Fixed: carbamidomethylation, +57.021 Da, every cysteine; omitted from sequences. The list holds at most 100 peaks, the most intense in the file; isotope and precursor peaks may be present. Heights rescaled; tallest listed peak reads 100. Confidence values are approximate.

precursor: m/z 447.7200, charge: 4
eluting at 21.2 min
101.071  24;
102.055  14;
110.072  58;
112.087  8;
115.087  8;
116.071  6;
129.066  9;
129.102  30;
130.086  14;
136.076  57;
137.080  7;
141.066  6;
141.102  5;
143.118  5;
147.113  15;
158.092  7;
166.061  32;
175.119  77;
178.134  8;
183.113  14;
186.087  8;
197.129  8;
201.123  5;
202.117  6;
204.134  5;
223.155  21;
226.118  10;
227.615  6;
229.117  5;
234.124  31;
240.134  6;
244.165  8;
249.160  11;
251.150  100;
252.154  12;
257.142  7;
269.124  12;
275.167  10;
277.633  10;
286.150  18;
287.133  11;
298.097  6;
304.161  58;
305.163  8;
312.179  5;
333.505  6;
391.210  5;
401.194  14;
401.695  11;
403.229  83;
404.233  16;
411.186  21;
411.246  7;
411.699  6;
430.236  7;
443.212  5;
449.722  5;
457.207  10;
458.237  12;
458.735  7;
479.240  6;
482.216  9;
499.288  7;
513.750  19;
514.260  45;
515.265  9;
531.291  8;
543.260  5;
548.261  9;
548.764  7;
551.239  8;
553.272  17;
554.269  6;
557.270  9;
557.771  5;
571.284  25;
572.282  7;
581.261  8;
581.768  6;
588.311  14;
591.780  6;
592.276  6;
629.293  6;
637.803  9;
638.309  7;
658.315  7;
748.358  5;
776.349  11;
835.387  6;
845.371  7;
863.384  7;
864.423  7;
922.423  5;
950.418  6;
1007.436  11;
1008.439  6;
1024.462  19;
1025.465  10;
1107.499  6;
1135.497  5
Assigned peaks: y1 +R = 175.119; y2 +E = 304.161; y3 +V = 403.229; y3^2 = 202.117; y4 +Q = 531.291; y5 +G = 588.311; b2 +LH = 251.150; b3 +C = 411.186; b4 +A = 482.216; b6^2 +YR = 401.194; b7^2 +P = 449.722; b8^2 +Q = 513.750; b9^2 +S = 557.270; b11^2 +SG = 629.293; y1-NH3 = 158.092; y2-H2O = 286.150; y2-NH3 = 287.133; y4-NH3 = 514.260; y4-H2O^2 = 257.142; y5-NH3 = 571.284; y6-NH3 = 658.315; b9-H2O^2 = 548.261; b10-H2O^2 = 591.780; a2 = 223.155; precursor-H2O^4 = 443.212; internal GQ = 186.087; internal VE-CO = 201.123; internal PQ = 226.118; internal VE = 229.117; internal HC = 298.097; internal AYR = 391.210; internal PQSSG = 457.207; internal CAYR = 551.239; imm Q = 101.071; imm E = 102.055; imm H = 110.072; imm R-NH3 = 112.087; imm Y = 136.076; imm Y iso1 = 137.080; b2 iso1 = 252.154; y2 iso1 = 305.163; b6^2 iso1 = 401.695; y3 iso1 = 404.233; y4-NH3 iso1 = 515.265; b9-H2O^2 iso1 = 548.764; b9^2 iso1 = 557.771; y5-NH3 iso1 = 572.282; b10-H2O^2 iso1 = 592.276
Peptide call: LHCAYRPQSSGQVER
Estimated confidence: near certain
Other possibilities: none close
Modified residues: only the fixed ones
Chemical formula: C74H118N26O24S
Monoisotopic mass: 1786.8533 Da
Precursor mass error: -1.3 ppm
Matched intensity: 64%
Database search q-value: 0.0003
Order not shown by the fragments: L1-H2, Y5-R6

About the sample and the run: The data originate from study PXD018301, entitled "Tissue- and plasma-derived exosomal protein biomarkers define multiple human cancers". Species listed for the study: Homo sapiens and Mus musculus. Sample conditions: strain: 4T1 (breast cancer cell line); material: exosomes from cell culture supernatant; extract: sequential ultracentrifugation, tryptic digest. The proteins underwent trypsin digestion. Fragmentation technique: HCD.